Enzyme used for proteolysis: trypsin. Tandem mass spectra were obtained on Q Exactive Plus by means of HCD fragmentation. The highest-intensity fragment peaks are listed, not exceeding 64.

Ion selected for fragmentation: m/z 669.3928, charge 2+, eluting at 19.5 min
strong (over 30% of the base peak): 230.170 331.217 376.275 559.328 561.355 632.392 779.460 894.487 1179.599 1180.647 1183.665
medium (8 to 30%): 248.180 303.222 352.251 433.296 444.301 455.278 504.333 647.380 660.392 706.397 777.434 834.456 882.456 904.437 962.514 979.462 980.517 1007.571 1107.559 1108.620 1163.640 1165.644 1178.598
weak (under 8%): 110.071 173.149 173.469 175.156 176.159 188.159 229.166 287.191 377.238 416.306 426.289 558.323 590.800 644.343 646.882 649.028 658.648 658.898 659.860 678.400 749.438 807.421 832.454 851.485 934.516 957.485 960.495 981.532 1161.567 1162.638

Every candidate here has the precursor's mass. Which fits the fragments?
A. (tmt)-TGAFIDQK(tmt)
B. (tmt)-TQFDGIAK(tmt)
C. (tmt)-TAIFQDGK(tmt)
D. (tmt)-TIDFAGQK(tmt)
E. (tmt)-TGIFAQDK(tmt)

Choice D ((tmt)-TIDFAGQK(tmt)).

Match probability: 99%
Interpreted peaks: b3+ = 559.328, cleaved tag = 230.170, y5+ = 779.460, y3+ = 561.355, y6+ = 894.487, b1+ = 331.217, y1+ = 376.275, y4+ = 632.392, y7+ = 1007.571, b5+ = 777.434, precursor-H2O++ = 660.392, b4+ = 706.397, b2+ = 444.301, b7+ = 962.514, b6+ = 834.456, a1+ = 303.222, y2+ = 504.333, a2+ = 416.306, a4+ = 678.400, a7+ = 934.516, a5+ = 749.438, b2-H2O+ = 426.289